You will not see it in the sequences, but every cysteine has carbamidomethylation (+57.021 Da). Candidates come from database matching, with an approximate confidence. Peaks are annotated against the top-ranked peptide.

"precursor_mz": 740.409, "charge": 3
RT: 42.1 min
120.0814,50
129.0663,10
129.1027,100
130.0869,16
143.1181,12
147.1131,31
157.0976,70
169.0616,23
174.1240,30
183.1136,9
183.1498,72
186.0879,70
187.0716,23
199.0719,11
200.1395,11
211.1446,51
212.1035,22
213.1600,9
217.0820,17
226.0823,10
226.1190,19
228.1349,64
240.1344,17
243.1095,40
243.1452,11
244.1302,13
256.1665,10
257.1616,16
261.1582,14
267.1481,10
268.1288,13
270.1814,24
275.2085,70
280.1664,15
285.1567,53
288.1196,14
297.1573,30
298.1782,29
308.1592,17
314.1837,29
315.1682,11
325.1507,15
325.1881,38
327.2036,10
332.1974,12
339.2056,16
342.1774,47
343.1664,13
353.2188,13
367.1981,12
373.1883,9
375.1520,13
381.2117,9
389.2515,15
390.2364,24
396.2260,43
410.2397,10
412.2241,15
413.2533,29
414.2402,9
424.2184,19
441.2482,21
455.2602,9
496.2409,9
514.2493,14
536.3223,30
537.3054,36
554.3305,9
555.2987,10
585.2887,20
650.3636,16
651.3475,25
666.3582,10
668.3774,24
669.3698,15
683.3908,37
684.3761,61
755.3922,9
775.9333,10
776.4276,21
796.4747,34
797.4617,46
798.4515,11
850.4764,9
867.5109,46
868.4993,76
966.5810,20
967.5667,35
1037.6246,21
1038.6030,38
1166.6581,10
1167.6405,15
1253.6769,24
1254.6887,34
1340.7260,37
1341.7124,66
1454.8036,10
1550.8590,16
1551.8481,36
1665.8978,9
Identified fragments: 120.0814 imm(F), 129.1027 a2, 130.0869 y1-17, 147.1131 y1, 157.0976 b2, 183.1498 int. PL-28, 186.0879 int. GQ, 199.0719 int. SE-18, 200.1395 int. IN-28, 211.1446 int. PL, 212.1035 int. NP, 213.1600 int. VI, 217.0820 int. SE, 228.1349 int. IN, 243.1095 int. GQG, 244.1302 int. N[Deamidated]K, 257.1616 a3, 267.1481 b3-18, 268.1288 b3-17, 270.1814 int. GVI, 275.2085 y2, 280.1664 int. PLS-18, 285.1567 b3, 288.1196 int. SEA, 298.1782 int. PLS, 314.1837 a4, 325.1507 b4-17, 325.1881 int. INP, 327.2036 int. VIN, 332.1974 int. ALF, 342.1774 b4, 375.1520 int. SSEA, 390.2364 y3, 412.2241 int. NPLS, 413.2533 a5, 424.2184 b5-17, 441.2482 b5, 514.2493 int. PLSSE, 536.3223 b6-18, 537.3054 y4, 554.3305 b6, 585.2887 int. PLSSEA, 650.3636 b7-18, 651.3475 b7-17, 668.3774 b7, 684.3761 y5, 776.4276 y14^2+, 797.4617 y6, 868.4993 y7, 967.5667 y8, 1038.6030 y9, 1167.6405 y10, 1254.6887 y11, 1341.7124 y12, 1454.8036 y13, 1551.8481 y14, 1665.8978 y15
Shortlist:
1) VGQGVINPLSSEAVALFFN[Deamidated]KK (high)
Molecular formula: C102H163N25O30
Share of listed intensity explained: 71%
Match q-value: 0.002
Protein match: Scleritin (I1VRM5)
Position in protein: 37-57
Order taken from the database: V1-G2

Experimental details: The biological source of the sample is Corallium rubrum. The study characterises the proteins of the organic matrix of the two calcite biominerals of the Mediterranean red coral, the axial skeleton and the sclerites, to understand octocoral biomineralization and its evolution. Pooled axial skeleton and sclerite material was decalcified and split into acid-soluble and acid-insoluble organic matrix fractions, each analysed once by LC-MS/MS. Recorded for this sample: material: axial skeleton; extract: soluble organic matrix (acetic acid soluble); setting: aquarium-cultured colonies, 18 °C seawater. Digestion enzyme: trypsin. Acquisition was done on Q Exactive HF.